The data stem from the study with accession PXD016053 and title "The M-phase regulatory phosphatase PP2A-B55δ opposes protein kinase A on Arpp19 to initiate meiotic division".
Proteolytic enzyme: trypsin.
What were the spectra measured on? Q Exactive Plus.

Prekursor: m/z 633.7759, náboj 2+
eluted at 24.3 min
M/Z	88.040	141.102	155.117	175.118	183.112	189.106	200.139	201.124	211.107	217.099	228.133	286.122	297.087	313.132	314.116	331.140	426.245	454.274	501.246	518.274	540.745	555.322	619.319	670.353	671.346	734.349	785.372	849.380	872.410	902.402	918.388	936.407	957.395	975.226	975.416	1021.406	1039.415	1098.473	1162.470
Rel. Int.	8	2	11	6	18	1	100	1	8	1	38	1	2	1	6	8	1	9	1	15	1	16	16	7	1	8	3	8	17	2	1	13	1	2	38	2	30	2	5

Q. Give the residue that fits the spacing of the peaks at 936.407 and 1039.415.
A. The distance between the peaks is 103.008, which fits the residue mass of cysteine (C), 103.009.

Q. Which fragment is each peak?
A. [(175.118, "y1"), (518.274, "y4"), (619.319, "y5"), (734.349, "y6"), (849.380, "y7"), (936.407, "y8"), (1039.415, "y9"), (228.133, "b2"), (331.140, "b3"), (454.274, "y4-CH4SO"), (501.246, "y4-NH3"), (555.322, "y5-CH4SO"), (670.353, "y6-CH4SO"), (785.372, "y7-CH4SO"), (872.410, "y8-CH4SO"), (918.388, "y8-H2O"), (975.416, "y9-CH4SO"), (1021.406, "y9-H2O"), (211.107, "b2-NH3"), (313.132, "b3-H2O"), (314.116, "b3-NH3"), (200.139, "a2"), (189.106, "internal LC-CO"), (217.099, "internal LC"), (88.040, "immonium D")]

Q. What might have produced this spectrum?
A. NLCSDDTPM(ox)VR
Confidence: 0.99

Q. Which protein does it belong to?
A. Uncharacterized protein (XELAEV_18035488mg, A0A974CG04), residues 244 to 254; number of other genes with the same peptide: 5.